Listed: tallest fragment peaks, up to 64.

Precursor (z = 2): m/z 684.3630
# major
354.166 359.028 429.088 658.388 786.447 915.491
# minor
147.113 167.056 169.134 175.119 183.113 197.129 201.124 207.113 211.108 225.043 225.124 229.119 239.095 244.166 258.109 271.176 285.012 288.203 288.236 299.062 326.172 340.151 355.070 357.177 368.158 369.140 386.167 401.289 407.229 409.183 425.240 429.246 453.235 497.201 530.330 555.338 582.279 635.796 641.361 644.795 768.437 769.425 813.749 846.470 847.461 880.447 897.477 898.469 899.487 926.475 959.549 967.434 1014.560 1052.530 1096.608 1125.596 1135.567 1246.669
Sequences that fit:
#1 (-17.03)-QIEVEQQEILR (99%)
Mods: cyclisation to pyroglutamate on the N-terminus | Calculated monoisotopic mass: 1366.7092 Da | Precursor mass error: +1.6 ppm | Share of listed intensity explained: 72% | Cleavages seen: 9 of 10 | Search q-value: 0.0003 | Order not shown by the fragments: Q1-I2
Fragment assignments: y7 at 915.491; y6 at 786.447; b3 at 354.166; y5 at 658.388; y8 at 1014.560; y2 at 288.203; a2 at 197.129; y4 at 530.330; y1 at 175.119; b2 at 225.124; y6-NH3 at 769.425; b4 at 453.235; y3 at 401.289; y7-NH3 at 898.469; int. EV-CO at 201.124; int. EV at 229.119; y7-H2O at 897.477; a4 at 425.240; b2-H2O at 207.113; y6-H2O at 768.437; y5-NH3 at 641.361; a3 at 326.172; int. EQQ at 386.167; int. EQ at 258.109; int. EV-H2O at 211.108; int. EQQ-H2O at 368.158; b5 at 582.279; y2-NH3 at 271.176; b8 at 967.434; int. VEQ at 357.177; y9-H2O at 1125.596

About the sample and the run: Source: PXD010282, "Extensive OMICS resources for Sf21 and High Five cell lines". The study covers Spodoptera frugiperda and Trichoplusia ni. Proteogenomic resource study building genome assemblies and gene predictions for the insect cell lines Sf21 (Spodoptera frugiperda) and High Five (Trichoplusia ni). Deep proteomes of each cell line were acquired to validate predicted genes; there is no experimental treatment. Sample conditions: strain: High Five; material: cells; extract: tryptic peptides, high pH reversed-phase prefractionated; method: MaxQuant Andromeda peak list, HCD FTMS. Protease: trypsin. The software merged each recognised isotope cluster into one peak at charge 1.